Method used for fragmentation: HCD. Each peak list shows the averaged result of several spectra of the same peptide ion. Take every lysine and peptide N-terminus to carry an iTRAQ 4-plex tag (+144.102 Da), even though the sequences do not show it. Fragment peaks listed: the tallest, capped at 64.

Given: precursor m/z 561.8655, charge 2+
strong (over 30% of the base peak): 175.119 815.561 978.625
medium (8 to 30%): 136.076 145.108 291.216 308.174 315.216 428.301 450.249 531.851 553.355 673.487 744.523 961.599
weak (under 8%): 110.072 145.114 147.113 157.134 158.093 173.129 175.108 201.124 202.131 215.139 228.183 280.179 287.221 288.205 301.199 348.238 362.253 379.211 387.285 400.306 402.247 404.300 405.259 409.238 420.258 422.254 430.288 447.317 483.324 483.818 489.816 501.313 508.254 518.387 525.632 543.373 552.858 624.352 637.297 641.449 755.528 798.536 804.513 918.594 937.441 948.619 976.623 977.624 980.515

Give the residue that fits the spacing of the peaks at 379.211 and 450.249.
Here the gap is 71.038, a match for alanine (A) with its residue mass of 71.037.

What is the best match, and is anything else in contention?
YAALLKR
How sure: 99%
Not ruled out: none found

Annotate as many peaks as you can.
ion	m/z
y6	815.561
y1	175.119
whole tag	145.108
y5	744.523
parent-17^2	553.355
b3	450.249
imm Y	136.076
b1	308.174
y4	673.487
a1	280.179
b2	379.211
y6-17	798.536
y2-17	430.288
y2	447.317
parent-18^2	552.858
a3	422.254
y3-17	543.373
b6	948.619
y1-17	158.093

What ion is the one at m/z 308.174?
That peak, m/z 308.174, is b1: the first residue (Y), charge 1+.

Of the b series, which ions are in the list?
b1, b2, b3 and b6.

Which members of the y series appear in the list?
y1, y2, y4, y5 and y6.